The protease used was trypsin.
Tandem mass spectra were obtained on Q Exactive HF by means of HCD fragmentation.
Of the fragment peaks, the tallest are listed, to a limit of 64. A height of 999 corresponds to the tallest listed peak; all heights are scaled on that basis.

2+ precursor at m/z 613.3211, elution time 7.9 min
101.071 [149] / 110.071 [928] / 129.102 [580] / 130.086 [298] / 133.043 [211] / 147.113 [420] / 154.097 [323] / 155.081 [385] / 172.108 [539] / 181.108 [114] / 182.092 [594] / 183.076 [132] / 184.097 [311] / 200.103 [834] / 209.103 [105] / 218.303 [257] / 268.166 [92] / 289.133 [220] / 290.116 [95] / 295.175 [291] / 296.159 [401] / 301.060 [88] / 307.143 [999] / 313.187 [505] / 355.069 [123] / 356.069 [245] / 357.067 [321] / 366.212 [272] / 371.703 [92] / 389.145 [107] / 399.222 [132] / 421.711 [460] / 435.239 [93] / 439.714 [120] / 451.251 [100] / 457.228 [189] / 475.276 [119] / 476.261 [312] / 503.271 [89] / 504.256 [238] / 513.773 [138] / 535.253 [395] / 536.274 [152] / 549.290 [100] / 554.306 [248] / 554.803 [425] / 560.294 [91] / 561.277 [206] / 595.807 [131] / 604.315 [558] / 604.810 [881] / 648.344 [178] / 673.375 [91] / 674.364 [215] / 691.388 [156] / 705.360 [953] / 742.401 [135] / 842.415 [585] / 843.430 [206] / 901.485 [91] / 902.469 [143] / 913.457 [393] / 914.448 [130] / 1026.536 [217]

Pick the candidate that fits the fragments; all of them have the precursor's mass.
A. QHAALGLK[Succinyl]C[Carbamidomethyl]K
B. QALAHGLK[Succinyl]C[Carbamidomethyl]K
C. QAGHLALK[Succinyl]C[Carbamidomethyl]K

B, peptide QALAHGLK[Succinyl]C[Carbamidomethyl]K. Series b and y, matched ions: 7 for A, 15 for B and 9 for C.

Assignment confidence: 99%
Peak assignments: y1 (147.113), y2 (307.143), y3 (535.253), y4 (648.344), y5 (705.360), y6 (842.415), y6++ (421.711), y7 (913.457), y7++ (457.228), y8 (1026.536), y8++ (513.773), y9++ (549.290), b2 (200.103), b3 (313.187), b7 (691.388), y1-H2O (129.102), y1-NH3 (130.086), y2-H2O (289.133), y2-NH3 (290.116), b2-H2O (182.092), b2-NH3 (183.076), b3-H2O (295.175), b3-NH3 (296.159), b4-H2O (366.212), b5-H2O (503.271), b5-NH3 (504.256), b6-H2O (560.294), b6-NH3 (561.277), b7-H2O (673.375), b7-NH3 (674.364), b8-H2O (901.485), b8-NH3 (902.469), b8-H2O++ (451.251), a1 (101.071), a2 (172.108), p-H2O++ (604.315), p-NH3++ (604.810), int. AH-CO (181.108), int. AH (209.103), int. GLK[Succinyl] (399.222), imm. H (110.071), imm. C(cam) (133.043)